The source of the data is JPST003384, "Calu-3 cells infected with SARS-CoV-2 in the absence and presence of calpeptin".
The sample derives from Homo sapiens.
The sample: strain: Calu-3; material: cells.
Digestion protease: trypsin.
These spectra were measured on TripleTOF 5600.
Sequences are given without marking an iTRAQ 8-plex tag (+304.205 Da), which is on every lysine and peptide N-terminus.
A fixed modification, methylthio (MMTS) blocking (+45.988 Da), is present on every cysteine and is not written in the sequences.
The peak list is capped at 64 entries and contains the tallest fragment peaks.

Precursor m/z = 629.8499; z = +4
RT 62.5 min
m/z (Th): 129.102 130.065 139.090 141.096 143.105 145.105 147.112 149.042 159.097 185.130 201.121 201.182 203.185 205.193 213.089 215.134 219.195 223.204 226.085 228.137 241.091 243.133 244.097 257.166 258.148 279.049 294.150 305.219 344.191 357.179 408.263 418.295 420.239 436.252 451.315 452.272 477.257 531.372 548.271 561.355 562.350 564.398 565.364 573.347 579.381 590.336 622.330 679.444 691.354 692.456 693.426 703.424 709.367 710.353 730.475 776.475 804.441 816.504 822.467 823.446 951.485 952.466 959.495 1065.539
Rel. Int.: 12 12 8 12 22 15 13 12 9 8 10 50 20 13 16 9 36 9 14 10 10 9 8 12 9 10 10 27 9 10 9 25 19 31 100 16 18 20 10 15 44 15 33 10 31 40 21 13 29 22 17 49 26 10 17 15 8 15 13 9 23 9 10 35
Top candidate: MWSIENIAFGSGGGLLQK
Est. probability: 90%
Other candidates: none
Elemental formula: C100[13C]14H182N28[15N]2O31S
Theoretical neutral mass: 2515.3718 Da
Intensity explained: 32%
Bonds covered: 8 of 17
Protein match: Nicotinamide phosphoribosyltransferase (NAMPT, P43490)
Organism: Homo sapiens
Measured neutral mass: 2515.370 Da
Interpreted peaks: 408.263 a1, 436.252 b1, 451.315 y1, 562.350 y2-NH3, 579.381 y2, 622.330 b2, 691.354 b3-H2O, 692.456 y3, 709.367 b3, 804.441 b4-H2O, 951.485 b5, 1065.539 b6